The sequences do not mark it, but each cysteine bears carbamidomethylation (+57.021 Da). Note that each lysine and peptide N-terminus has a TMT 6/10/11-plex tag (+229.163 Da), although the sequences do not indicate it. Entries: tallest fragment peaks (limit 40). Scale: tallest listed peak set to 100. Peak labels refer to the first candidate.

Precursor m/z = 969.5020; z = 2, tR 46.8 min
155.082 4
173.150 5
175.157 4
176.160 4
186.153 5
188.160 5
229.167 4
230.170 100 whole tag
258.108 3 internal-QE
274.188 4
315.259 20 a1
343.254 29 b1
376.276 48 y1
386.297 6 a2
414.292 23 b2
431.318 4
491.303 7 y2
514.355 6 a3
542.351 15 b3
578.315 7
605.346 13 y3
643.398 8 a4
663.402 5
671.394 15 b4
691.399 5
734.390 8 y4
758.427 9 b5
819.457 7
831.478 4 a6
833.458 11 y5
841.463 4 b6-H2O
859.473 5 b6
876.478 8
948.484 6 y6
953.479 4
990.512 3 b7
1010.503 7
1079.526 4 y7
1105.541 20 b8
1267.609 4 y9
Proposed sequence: LAQESTMDVENDK
How sure: 99%
Molecular formula: C75[13C]8H138N18[15N]2O30S
Calculated monoisotopic mass: 1936.9818 Da
Precursor error: +4.0 ppm
Intensity explained: 82%
Cleavages seen: 12 of 12

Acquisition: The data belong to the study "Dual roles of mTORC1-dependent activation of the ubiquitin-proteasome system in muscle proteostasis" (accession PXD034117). The biological material was derived from Mus musculus. Sample details: material: skeletal muscle. The digesting enzyme was trypsin. The experiment used Q Exactive HF as its mass spectrometer.